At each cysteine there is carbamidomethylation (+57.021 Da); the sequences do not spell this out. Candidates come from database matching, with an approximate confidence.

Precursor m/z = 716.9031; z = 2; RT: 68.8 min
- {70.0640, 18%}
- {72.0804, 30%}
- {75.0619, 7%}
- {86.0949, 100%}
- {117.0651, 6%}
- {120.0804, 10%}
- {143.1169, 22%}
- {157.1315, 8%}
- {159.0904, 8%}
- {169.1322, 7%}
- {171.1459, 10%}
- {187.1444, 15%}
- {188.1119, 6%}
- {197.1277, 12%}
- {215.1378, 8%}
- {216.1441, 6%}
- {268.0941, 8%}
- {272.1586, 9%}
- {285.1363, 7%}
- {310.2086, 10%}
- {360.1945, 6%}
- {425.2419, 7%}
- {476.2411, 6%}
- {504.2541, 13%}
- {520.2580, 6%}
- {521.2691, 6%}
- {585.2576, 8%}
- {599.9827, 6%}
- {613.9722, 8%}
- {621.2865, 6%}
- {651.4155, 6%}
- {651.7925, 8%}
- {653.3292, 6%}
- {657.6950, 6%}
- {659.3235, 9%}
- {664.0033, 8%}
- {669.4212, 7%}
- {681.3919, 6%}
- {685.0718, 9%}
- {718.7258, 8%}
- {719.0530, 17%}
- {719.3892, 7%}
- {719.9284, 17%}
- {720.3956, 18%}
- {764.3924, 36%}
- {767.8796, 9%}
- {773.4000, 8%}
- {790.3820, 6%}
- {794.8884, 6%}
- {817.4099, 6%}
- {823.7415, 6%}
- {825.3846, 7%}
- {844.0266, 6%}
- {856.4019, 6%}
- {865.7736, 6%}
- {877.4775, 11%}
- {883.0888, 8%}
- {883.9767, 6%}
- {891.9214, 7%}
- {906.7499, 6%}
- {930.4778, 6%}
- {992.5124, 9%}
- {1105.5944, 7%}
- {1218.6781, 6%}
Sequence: LTLLDLPYTLDR, probability 90%
Elemental formula: C66H109N15O20
Theoretical neutral mass: 1431.7973 Da
Mass error: -4.0 ppm
Share of listed intensity explained: 36%
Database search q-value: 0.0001
Protein's organism: Pseudomonas taiwanensis
Peaks accounted for: 86.09 is immonium L/I | 764.39 is y6+ | 70.06 is immonium P | 187.14 is a2+ | 197.13 is b2-H2O+ | 877.48 is y7+ | 310.21 is b3-H2O+ | 992.51 is y8+ | 215.14 is b2+ | 669.42 is b6+ | 1105.59 is y9+ | 651.42 is b6-H2O+ | 1218.68 is y10+

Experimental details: In terms of species, the sample is from Pseudomonas taiwanensis. Sample conditions: strain: VLB120; material: cells. Enzymatic digestion was performed using trypsin. Spectra from 6550 iFunnel Q-TOF LC/MS.